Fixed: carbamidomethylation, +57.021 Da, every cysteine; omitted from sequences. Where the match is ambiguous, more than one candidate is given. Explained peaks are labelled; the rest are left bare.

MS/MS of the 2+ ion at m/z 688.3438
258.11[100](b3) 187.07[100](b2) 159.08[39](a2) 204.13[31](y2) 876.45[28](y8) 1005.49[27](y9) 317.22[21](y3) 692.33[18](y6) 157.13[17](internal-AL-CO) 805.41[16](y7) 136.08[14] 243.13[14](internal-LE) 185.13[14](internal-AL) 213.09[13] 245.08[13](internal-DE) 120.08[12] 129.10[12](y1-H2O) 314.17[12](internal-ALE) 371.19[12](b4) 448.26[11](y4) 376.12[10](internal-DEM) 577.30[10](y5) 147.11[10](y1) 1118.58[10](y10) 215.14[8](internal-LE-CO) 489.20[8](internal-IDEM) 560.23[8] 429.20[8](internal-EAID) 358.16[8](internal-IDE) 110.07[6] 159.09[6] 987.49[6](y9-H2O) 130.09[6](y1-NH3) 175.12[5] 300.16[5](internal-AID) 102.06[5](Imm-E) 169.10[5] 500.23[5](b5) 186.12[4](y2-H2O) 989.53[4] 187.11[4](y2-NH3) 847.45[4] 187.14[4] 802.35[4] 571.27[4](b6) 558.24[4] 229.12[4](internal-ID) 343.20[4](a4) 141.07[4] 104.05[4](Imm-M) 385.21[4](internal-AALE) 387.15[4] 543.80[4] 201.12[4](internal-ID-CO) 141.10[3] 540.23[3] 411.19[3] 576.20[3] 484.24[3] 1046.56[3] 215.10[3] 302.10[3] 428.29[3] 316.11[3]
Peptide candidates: {"DAALEAIDEMIGK": "high"}
Modifications: none
Calculated mass: 1374.6701 Da
Mass error: +2.2 ppm
Intensity explained: 82%
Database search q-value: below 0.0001

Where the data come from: Enzyme used for proteolysis: trypsin. Fragmentation technique: HCD.